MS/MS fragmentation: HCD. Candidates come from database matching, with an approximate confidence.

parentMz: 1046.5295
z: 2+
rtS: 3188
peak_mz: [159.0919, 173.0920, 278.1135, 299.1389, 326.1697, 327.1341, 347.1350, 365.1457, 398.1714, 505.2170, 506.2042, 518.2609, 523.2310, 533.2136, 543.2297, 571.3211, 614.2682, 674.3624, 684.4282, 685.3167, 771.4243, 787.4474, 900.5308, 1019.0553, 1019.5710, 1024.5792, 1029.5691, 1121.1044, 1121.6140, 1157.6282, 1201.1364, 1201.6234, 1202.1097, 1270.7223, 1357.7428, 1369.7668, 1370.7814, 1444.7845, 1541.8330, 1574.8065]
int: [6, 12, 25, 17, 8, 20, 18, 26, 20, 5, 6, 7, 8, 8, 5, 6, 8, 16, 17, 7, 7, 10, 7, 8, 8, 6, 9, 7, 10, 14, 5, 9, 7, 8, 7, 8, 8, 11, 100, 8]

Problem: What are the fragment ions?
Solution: [(173.0920, "y2 +PG"), (518.2609, "y5 +PTF"), (674.3624, "y6 +R"), (787.4474, "y7 +L"), (900.5308, "y8 +L"), (1029.5691, "y9 +E"), (1157.6282, "y10 +Q"), (1270.7223, "y11 +L"), (1357.7428, "y12 +S"), (1444.7845, "y13 +S"), (1541.8330, "y14 +P"), (771.4243, "y14 2+"), (278.1135, "b2 +YN"), (365.1457, "b3 +S"), (1574.8065, "b13"), (347.1350, "b3-H2O"), (533.2136, "b4-H2O"), (159.0919, "imm(W)")]

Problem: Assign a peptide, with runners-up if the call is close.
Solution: YNSWPSSLQELLRPTFPG 99%

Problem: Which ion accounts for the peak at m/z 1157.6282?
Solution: m/z 1157.6282 is y10: the last 10 residues (QELLRPTFPG), charge 1+.

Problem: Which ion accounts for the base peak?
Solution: At m/z 1541.8330 the ion is y14, which denotes the last 14 residues (PSSLQELLRPTFPG), charge 1+.